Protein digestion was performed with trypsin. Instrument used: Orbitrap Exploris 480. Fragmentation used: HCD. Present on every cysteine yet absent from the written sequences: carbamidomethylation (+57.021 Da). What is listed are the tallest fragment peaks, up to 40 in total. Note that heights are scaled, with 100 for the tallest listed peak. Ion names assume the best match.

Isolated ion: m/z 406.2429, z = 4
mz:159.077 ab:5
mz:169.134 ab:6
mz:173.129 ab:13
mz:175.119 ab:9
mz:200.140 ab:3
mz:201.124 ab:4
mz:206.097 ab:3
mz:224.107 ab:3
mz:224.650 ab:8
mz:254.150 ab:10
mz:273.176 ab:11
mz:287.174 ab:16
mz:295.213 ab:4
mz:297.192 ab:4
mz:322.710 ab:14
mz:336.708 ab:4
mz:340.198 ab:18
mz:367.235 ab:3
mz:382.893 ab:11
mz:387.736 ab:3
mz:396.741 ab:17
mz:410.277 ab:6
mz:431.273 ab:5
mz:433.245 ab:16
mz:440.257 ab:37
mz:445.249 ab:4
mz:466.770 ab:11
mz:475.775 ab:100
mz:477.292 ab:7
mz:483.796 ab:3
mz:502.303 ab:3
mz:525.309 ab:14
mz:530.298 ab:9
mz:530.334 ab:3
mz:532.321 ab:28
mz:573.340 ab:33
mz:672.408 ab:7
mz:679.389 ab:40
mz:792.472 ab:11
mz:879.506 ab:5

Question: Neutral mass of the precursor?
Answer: Neutral mass = 4 × (m/z − 1.00728) = 1620.942 Da.

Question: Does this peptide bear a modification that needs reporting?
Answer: No reportable modification.

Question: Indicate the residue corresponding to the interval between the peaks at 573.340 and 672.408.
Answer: Gap: 99.068 | Match: valine (V) | Residue mass: 99.068

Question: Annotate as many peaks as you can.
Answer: 159.077 -> int AS; 173.129 -> int SL-CO; 175.119 -> y1; 200.140 -> b2; 201.124 -> int SL; 287.174 -> b5 2+; 295.213 -> b3-H2O; 336.708 -> b6 2+; 340.198 -> y5 2+; 382.893 -> y10 3+; 387.736 -> y6-H2O 2+; 396.741 -> y6 2+; 431.273 -> y3; 440.257 -> y7 2+; 466.770 -> y8-H2O 2+; 475.775 -> y8 2+; 502.303 -> int KLYP; 525.309 -> y9 2+; 532.321 -> y4; 573.340 -> b5; 672.408 -> b6; 679.389 -> y5; 792.472 -> y6; 879.506 -> y7

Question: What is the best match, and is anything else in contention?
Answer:
* AKLYPVASLFTQKR	99%

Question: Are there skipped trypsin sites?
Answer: Yes, 2: after K2 and K13.

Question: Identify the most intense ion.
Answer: The ion at m/z 475.775 is y8 2+, corresponding to the last 8 residues (ASLFTQKR), charge 2+.

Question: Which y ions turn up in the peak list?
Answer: y1, y3, y4, y5, y6, y7, y8, y9 and y10.